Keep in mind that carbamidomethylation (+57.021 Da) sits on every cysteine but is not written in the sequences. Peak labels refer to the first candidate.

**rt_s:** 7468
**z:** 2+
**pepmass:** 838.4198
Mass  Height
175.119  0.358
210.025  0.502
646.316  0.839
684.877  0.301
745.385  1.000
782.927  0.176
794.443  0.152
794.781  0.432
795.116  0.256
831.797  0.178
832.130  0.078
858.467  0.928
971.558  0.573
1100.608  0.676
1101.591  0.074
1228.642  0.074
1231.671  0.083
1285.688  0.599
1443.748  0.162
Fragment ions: 175.12 (y1), 646.32 (y5), 745.39 (y6), 858.47 (y7), 971.56 (y8), 1100.61 (y9), 1228.64 (y10), 1285.69 (y11), 1443.75 (y13)
Candidates, best first: {"MTGTGQELLVNEEVR": "99%"}
PTMs: none | Chemical formula: C69H118N20O26S | Precursor mass error: +0.2 ppm | Share of listed intensity explained: 70% | From protein: High-affinity branched-chain amino acid transport ATP-binding protein (livF-II, Q88DG2) | Organism: Pseudomonas putida | Neutral mass: 1674.825 Da | Order not shown by the fragments: M1-T2, G3-T4, N11-V14

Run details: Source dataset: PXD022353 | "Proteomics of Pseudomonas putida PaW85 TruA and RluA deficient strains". The origin of the sample is Pseudomonas putida KT2440. Experimental condition: strain: PaW85 (KT2440 isogenic); material: whole cells; genotype: truA deletion; medium: M9 glucose + casamino acids; time: mid-log phase. Digestion protease: trypsin. These spectra were measured on LTQ Orbitrap XL.